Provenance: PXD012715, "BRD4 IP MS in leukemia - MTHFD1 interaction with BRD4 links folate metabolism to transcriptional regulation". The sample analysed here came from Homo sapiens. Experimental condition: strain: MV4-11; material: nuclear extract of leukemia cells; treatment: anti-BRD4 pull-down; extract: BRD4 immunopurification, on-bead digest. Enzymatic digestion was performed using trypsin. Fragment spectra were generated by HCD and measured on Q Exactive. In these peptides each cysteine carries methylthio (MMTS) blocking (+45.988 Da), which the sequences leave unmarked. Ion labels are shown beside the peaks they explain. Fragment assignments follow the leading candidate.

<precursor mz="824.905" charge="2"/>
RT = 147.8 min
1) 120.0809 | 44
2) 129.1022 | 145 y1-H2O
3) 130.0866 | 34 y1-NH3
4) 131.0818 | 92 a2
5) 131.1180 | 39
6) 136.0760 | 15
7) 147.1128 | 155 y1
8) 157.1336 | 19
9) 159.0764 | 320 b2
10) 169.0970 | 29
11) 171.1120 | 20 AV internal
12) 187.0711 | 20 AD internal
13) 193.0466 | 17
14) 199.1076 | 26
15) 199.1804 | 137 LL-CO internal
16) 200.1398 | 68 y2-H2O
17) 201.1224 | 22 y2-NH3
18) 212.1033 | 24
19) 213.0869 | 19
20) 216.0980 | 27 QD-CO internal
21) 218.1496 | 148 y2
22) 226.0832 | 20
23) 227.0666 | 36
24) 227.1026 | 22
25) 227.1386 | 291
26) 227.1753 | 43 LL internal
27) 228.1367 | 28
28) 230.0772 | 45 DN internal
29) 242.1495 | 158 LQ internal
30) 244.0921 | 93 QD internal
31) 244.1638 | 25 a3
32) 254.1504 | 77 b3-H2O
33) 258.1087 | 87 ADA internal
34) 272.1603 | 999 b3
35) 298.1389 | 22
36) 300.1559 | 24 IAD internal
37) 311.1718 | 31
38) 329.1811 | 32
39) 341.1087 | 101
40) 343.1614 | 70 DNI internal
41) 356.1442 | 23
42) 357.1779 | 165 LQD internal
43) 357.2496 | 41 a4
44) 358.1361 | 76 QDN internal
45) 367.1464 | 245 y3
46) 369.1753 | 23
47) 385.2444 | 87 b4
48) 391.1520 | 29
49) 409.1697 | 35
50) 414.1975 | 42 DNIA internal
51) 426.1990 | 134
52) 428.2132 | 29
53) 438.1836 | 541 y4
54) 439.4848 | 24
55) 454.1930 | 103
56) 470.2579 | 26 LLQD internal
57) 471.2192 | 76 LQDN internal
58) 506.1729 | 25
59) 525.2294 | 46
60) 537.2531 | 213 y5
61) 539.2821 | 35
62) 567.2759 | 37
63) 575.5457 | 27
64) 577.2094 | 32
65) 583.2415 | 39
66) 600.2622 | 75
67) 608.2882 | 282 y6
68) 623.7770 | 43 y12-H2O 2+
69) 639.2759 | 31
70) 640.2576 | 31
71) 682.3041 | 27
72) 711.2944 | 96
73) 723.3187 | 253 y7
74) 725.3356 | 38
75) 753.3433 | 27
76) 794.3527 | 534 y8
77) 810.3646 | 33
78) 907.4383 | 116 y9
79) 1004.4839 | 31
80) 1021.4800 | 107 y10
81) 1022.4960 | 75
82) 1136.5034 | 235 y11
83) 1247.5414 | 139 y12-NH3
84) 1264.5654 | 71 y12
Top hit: SALLQDNIADAVACAK 0.99
Theoretical neutral mass: 1647.7960 Da; Explained intensity: 76%; Bonds covered: 14 of 15; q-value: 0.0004; Protein: Lysozyme C (LYZ, P61626); Organism: Homo sapiens; Measured neutral mass: 1647.795 Da; Cleavage: one end was not made by the enzyme; Residues the ladder does not order: S1-A2